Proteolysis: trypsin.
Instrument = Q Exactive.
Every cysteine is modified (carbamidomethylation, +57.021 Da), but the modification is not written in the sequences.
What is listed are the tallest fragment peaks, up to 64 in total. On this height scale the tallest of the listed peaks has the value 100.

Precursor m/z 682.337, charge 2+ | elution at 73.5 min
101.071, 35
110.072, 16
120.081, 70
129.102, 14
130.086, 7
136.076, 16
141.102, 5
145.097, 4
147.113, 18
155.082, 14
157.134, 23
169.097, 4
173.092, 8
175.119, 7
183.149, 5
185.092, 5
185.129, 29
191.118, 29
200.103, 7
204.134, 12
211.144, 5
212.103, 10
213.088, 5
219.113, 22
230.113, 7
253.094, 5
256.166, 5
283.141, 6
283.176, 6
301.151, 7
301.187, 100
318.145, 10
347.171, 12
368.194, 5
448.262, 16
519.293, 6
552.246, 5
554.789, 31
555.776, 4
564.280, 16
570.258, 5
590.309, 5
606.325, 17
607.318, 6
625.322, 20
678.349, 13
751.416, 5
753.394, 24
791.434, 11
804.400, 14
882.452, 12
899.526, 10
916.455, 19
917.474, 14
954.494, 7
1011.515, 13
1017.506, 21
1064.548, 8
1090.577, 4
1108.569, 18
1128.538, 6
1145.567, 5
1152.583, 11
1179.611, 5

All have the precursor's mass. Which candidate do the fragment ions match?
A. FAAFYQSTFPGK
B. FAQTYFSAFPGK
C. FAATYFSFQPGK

B - FAQTYFSAFPGK.

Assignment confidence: confident, 99%
Assigned peaks: y1 at 147.11, y2 at 204.13, y3 at 301.19, y5 at 519.29, y6 at 606.33, y7 at 753.39, y8 at 916.46, y9 at 1017.51, y10 at 1145.57, b2 at 219.11, b3 at 347.17, y1-H2O at 129.10, y1-NH3 at 130.09, y3-H2O at 283.18, y7-H2O^2+ at 368.19, y10-NH3 at 1128.54, y10-H2O^2+ at 564.28, a2 at 191.12, internal-PG at 155.08, internal-AQ at 200.10, internal-QT-H2O at 212.10, internal-QT at 230.11, internal-AQT-H2O at 283.14, internal-AQT at 301.15, immonium Q at 101.07, immonium F at 120.08, immonium Y at 136.08